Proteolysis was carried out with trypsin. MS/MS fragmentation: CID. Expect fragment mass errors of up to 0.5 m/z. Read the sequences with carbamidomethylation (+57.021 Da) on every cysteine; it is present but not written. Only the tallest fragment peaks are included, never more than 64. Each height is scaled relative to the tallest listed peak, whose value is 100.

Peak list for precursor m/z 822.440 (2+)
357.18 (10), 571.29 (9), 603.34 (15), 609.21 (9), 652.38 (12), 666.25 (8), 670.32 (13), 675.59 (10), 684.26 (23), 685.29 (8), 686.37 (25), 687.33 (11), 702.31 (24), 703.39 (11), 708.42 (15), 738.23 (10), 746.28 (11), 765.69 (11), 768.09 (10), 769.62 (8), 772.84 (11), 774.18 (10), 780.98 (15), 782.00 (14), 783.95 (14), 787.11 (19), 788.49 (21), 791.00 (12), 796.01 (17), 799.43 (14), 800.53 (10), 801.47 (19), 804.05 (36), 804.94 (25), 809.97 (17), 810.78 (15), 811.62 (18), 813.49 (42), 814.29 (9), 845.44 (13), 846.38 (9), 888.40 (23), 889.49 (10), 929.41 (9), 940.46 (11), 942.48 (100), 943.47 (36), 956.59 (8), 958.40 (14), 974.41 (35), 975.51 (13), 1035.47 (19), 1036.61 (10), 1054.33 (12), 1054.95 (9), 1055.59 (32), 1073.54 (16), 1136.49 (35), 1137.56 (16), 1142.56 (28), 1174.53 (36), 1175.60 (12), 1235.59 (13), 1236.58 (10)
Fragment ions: y5 at 603.34, y7 +EL at 845.44, y8 +E at 974.41, y9 +V at 1073.54, y10 +T at 1174.53, y12 2+ +QI at 708.42, b3 +IDQ at 357.18, b5 +IT at 571.29, b6 +V at 670.32, b7 +E at 799.43, b6-H2O at 652.38, parent-H2O 2+ at 813.49, y7 isotope at 846.38, y8 isotope at 975.51, y10 isotope at 1175.60
Top hit: IDQITVEELDILDK
Posterior probability: 99%
Chemical formula: C72H122N16O27
Intensity explained: 23%
Bond coverage: 7 of 13
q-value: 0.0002
Order not shown by the fragments: I1-D2, E8-L9, D10-K14